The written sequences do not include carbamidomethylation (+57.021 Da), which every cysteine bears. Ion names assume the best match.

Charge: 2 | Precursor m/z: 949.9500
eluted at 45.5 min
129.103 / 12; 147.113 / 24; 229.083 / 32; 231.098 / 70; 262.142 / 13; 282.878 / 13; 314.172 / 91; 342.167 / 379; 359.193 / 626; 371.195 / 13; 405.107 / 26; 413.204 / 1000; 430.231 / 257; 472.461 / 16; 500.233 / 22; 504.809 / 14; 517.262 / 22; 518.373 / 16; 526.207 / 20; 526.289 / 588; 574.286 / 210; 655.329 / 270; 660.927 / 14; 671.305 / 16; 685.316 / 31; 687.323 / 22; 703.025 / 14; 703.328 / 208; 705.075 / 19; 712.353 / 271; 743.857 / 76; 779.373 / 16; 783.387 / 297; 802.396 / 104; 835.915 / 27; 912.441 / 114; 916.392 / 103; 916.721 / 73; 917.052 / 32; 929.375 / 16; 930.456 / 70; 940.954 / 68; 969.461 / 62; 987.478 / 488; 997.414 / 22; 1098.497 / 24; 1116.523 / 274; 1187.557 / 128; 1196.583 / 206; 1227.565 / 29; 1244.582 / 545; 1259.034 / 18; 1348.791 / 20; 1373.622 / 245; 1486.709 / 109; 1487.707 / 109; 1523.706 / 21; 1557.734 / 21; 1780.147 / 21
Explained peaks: y(1) +K = 147.113, y(2) +D = 262.142, y(3) +P = 359.193, y(4) +A = 430.231, y(5) +S = 517.262, y(6) +G = 574.286, y(7) +E = 703.328, y(8) +V = 802.396, y(9) +Q = 930.456, y(10) +G = 987.478, y(11) +E = 1116.523, y(12) +A = 1187.557, y(13) +G = 1244.582, y(14) +E = 1373.622, y(15) +L = 1486.709, y(15)++ = 743.857, y(16) +A = 1557.734, y(16)++ = 779.373, y(17)++ +L = 835.915, b(2) +[Acetyl]-GE = 229.083, b(3) +L = 342.167, b(4) +A = 413.204, b(5) +L = 526.289, b(6) +E = 655.329, b(7) +G = 712.353, b(8) +A = 783.387, b(9) +E = 912.441, b(10) +G = 969.461, b(12) +QV = 1196.583, y(1)-H2O = 129.103, y(5)-NH3 = 500.233, y(7)-H2O = 685.316, a(3) = 314.172, prec-H2O++ = 940.954, internal-ALEG = 371.195, y(15) isotope = 1487.707
Peptide candidates:
1) [Acetyl]-GELALEGAEGQVEGSAPDK [99%]
Modified residues: acetylation on the N-terminus
Elemental formula: C79H127N21O33
Calculated monoisotopic mass: 1897.8905 Da
Error: -2.7 ppm
Share of listed intensity explained: 92%
Organism: Homo sapiens
Precursor neutral mass: 1897.885 Da
Residues the ladder does not order: G1-E2

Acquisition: Sample from Homo sapiens. Fragmentation = HCD.